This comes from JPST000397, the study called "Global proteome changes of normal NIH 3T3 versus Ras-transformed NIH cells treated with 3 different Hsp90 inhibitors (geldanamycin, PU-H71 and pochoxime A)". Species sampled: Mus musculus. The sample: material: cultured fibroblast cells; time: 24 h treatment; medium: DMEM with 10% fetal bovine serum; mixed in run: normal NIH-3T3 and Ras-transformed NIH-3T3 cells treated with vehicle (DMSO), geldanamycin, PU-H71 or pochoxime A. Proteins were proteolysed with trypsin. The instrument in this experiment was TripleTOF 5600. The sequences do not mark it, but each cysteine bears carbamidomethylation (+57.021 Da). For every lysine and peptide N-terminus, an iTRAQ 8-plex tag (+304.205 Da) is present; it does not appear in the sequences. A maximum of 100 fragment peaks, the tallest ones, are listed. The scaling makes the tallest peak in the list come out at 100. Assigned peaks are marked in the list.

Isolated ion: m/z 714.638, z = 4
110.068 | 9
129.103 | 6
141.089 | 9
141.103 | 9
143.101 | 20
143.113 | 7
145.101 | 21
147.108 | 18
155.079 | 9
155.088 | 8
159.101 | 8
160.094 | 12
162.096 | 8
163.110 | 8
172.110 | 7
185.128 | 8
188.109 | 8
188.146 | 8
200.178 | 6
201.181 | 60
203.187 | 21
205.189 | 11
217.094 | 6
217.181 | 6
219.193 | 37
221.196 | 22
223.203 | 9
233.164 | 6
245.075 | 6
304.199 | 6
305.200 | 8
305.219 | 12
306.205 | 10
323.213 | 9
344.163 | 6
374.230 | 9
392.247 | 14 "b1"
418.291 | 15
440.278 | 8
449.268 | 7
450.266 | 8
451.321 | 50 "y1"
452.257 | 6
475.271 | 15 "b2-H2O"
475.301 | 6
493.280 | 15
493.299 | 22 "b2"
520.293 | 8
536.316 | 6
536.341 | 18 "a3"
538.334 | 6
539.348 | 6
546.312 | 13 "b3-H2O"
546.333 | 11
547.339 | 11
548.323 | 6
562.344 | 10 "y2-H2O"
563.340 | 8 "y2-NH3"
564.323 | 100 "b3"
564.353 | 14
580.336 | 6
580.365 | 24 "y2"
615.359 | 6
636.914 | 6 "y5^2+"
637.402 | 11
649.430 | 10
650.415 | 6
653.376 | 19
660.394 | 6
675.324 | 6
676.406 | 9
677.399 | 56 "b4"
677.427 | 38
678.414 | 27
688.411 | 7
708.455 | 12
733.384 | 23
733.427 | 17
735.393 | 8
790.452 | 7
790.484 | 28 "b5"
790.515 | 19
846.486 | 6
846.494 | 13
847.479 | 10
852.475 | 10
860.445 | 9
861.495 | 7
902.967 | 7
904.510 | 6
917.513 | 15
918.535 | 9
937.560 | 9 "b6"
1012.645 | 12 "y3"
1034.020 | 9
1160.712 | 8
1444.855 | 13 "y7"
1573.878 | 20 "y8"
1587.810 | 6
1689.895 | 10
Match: STAIIFDDDEGDLFKEK
Posterior probability: 99%
Molecular formula: C107[13C]21H203N28[15N]3O41 | Calculated monoisotopic mass: 2854.5368 Da | Share of listed intensity explained: 31% | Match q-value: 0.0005 | Protein: WASH complex subunit 2 (Washc2, Q6PGL7)